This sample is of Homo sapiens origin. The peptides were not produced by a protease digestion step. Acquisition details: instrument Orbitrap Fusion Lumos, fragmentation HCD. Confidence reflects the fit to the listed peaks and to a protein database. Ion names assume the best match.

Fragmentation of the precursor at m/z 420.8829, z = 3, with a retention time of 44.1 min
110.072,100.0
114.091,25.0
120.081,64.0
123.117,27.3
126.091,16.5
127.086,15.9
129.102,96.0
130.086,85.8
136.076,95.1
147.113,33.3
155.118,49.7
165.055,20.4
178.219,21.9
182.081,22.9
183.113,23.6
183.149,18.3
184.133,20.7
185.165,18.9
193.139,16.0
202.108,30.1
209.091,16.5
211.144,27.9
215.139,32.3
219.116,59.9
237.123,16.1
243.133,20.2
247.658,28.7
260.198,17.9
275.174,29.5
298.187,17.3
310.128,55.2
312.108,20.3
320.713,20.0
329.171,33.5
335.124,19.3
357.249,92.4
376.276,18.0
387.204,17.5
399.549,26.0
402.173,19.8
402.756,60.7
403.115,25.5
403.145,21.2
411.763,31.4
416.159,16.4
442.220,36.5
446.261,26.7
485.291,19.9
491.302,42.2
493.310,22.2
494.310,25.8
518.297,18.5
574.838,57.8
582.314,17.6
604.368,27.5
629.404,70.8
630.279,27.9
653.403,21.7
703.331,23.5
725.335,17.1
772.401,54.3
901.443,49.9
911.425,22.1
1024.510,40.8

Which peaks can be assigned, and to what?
{"y1": 147.11, "y2": 260.20, "y3": 357.25, "y4": 494.31, "y4++": 247.66, "y6": 772.40, "y7": 901.44, "y1-H2O": 129.10, "y1-NH3": 130.09, "y7-H2O++": 442.22, "b2-CH4SO": 183.11, "b6-CH4SO": 703.33, "a2": 219.12, "precursor-CH4SO+++": 399.55, "YDH internal": 416.16, "imm(H)": 110.07, "imm(Y)": 136.08}

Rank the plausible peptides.
M[Oxidation]VLEYDHPLK
Certainty: 99%

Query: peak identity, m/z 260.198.
The peak at m/z 260.198 is the ion y2, which here means the last 2 residues (LK), charge 1+.